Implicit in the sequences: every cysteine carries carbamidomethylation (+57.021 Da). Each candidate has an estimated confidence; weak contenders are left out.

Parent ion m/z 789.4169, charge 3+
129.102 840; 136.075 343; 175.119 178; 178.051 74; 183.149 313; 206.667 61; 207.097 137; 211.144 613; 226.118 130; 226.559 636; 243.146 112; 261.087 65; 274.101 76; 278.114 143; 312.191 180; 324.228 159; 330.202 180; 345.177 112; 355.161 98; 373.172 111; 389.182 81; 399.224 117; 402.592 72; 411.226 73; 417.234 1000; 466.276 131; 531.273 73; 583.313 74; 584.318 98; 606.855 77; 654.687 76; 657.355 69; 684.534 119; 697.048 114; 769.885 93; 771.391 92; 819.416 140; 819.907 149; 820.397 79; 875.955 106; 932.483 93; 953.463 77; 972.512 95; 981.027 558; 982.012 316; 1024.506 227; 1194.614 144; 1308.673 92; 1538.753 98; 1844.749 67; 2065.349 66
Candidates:
1. YNKPLIVTENGIADEKDKYR | 0.99
PTMs: none | Matched intensity: 34% | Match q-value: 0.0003 | Protein match: Beta-glucosidase/6-phospho-beta-glucosidase/beta-galactosidase (Ferpe_1843, H9UEF1) | Taxon: Fervidobacterium pennivorans | Measured neutral mass: 2365.229 Da
Annotation:
m/z 136.075: imm. Y
m/z 175.119: y1
m/z 261.087: b2-17
m/z 278.114: b2
m/z 324.228: int PLI
m/z 355.161: int DEK-18
m/z 373.172: int DEK
m/z 389.182: b3-17
m/z 466.276: y3
m/z 697.048: y18^3+
m/z 769.885: y13^2+
m/z 819.416: y14^2+
m/z 875.955: y15^2+
m/z 932.483: y16^2+
m/z 953.463: y7
m/z 972.512: y17-17^2+
m/z 981.027: y17^2+
m/z 1024.506: y8
m/z 1194.614: y10
m/z 1308.673: y11
m/z 1538.753: y13

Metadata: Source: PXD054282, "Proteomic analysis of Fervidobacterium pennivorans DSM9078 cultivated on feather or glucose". Biological source: Fervidobacterium pennivorans DSM 9078. Sample conditions: strain: DSM 9078; genome: CP003260. Peptides were generated by digestion with trypsin. Mass spectrometer used: Orbitrap Exploris 480.